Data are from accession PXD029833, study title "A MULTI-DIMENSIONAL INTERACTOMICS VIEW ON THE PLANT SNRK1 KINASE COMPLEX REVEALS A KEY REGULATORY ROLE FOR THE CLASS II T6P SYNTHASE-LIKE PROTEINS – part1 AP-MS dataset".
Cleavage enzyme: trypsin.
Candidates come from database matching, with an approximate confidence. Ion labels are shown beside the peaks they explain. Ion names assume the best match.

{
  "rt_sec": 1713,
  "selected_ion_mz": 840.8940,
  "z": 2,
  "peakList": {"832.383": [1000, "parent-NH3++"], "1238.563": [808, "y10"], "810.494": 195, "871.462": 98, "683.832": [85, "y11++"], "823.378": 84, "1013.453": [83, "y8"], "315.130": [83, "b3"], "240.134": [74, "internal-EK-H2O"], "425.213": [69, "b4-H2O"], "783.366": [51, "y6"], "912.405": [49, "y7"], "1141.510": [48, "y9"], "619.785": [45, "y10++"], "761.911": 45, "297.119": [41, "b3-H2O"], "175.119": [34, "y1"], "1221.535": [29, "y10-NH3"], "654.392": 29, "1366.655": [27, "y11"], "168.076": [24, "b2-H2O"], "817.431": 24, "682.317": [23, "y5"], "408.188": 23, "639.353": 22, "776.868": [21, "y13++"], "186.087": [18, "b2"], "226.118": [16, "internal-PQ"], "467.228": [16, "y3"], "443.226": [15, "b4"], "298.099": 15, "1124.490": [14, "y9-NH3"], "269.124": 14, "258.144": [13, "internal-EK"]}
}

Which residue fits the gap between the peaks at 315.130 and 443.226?
Observed 128.096, residue mass 128.095, matched to lysine (K).

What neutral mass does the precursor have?
First m/z − 1.00728, then × 2: 1679.773 Da.

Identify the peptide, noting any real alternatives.
QGEKPQTETSQYER
Probability: 99%
Not ruled out: nothing close